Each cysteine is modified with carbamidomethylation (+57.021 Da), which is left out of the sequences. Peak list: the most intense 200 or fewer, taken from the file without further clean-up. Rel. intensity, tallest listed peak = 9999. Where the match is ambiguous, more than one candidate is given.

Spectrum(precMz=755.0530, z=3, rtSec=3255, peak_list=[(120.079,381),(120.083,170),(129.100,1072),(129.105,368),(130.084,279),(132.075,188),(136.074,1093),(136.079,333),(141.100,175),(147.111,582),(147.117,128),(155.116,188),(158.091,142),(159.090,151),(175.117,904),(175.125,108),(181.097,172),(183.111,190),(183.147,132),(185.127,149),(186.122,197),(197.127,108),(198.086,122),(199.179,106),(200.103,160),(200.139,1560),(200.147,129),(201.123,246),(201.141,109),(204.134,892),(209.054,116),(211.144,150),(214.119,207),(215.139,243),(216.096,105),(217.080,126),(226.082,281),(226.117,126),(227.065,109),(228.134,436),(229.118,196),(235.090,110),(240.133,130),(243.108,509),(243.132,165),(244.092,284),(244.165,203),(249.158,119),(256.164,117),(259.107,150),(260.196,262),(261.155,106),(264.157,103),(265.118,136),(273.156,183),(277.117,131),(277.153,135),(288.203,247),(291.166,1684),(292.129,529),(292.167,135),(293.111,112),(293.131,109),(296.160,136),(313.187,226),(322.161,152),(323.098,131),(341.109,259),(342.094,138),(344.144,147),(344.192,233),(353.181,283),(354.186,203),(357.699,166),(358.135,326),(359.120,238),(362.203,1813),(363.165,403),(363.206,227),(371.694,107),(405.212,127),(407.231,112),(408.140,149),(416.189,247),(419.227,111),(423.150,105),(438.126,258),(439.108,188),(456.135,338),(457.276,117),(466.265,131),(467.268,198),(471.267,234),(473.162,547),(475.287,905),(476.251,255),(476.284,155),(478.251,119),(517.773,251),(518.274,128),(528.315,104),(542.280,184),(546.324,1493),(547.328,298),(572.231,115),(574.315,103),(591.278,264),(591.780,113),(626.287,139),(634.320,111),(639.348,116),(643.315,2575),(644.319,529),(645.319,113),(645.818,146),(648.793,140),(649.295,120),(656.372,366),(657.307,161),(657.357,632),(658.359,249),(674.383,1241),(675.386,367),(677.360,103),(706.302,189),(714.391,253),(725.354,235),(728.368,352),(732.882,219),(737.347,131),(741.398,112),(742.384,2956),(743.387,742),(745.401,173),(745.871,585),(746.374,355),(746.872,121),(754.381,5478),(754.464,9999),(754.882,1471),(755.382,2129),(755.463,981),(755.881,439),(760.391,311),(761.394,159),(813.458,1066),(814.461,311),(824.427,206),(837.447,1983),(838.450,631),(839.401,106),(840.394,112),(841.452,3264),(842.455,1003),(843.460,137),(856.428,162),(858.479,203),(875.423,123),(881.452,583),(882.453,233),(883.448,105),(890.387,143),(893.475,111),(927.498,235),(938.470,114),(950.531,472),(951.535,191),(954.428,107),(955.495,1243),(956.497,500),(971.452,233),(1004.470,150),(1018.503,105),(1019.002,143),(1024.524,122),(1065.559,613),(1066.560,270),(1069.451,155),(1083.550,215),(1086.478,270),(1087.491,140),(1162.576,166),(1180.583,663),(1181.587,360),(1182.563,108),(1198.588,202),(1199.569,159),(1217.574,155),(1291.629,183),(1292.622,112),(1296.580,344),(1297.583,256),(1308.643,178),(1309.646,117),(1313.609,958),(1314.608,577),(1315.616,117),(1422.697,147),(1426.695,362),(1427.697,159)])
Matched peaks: y1-H2O (129.10), y1-NH3 (130.08), immonium Y (136.07), y1 (147.11), internal IS-H2O (183.11), internal AL (185.13), y2-H2O (186.12), internal ASG-H2O (198.09), internal QA (200.10), a2 (200.14), internal IS (201.12), a2 13C (201.14), y2 (204.13), internal VN (214.12), internal ASG (216.10), b2 (228.13), internal DL (229.12), internal NQ (243.11), internal QD (244.09), internal LY-CO (249.16), internal ALA (256.16), y3-H2O (273.16), internal LY (277.15), y3 (291.17), internal YQ (292.13), y3 13C (292.17), internal YQ 13C (293.13), internal VVN (313.19), b6^2 (322.16), internal DDL (344.14), y4-H2O (344.19), internal NQD (358.14), internal QDD (359.12), y4 (362.20), internal YQA (363.17), y4 13C (363.21), b7^2 (371.69), internal LYQ (405.21), internal SRGD (416.19), y8^2 (419.23), y5-H2O (457.28), b4 (471.27), internal NQDD (473.16), y5 (475.29), internal LYQA (476.25), b9^2 (478.25), y6-H2O (528.32), b10^2 (542.28), y6 (546.32), y6 13C (547.33), b11-NH3^2 (591.28), b11-NH3^2 13C (591.78), b6-NH3 (626.29), b6 (643.32), b6 13C (644.32), b6 13C2 (645.32), y12-H2O^2 (645.82), b12-NH3^2 (648.79), b12-NH3^2 13C (649.30), y7-H2O (656.37), b12^2 (657.31), y7-NH3 (657.36), y7-NH3 13C (658.36), y7 (674.38), y7 13C (675.39), a7 (714.39), b7-NH3 (725.35), b7 (742.38), b7 13C (743.39), a8 (813.46), a8 13C (814.46), b8-NH3 (824.43), y8 (837.45), y8 13C (838.45), b8 (841.45), b8 13C (842.46), b8 13C2 (843.46), a9 (927.50), b9-NH3 (938.47), y9 (950.53), y9 13C (951.54), b9 (955.50), b9 13C (956.50), y19^2 (1018.50), y19^2 13C (1019.00), y10 (1065.56), y10 13C (1066.56), b10 (1083.55), y11-H2O (1162.58), y11 (1180.58), y11 13C (1181.59), b11 (1198.59), b12-NH3 (1296.58), b12-NH3 13C (1297.58), y12 (1308.64), y12 13C (1309.65), b12 (1313.61), b12 13C (1314.61), b12 13C2 (1315.62), y13 (1422.70), b13 (1426.70), b13 13C (1427.70)
Interpretation: NISRGDVVNQDDLYQALASGK (99%)
Modifications: none | Formula: C95H155N29O35 | Error: +5.8 ppm | Intensity explained: 56% | Backbone bonds with an ion: 17 of 20 | Observed mass: 2262.137 Da | Order not shown by the fragments: N1-I2, S3-R4, G5-D6

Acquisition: Source species: Homo sapiens. Fragmentation was carried out by HCD.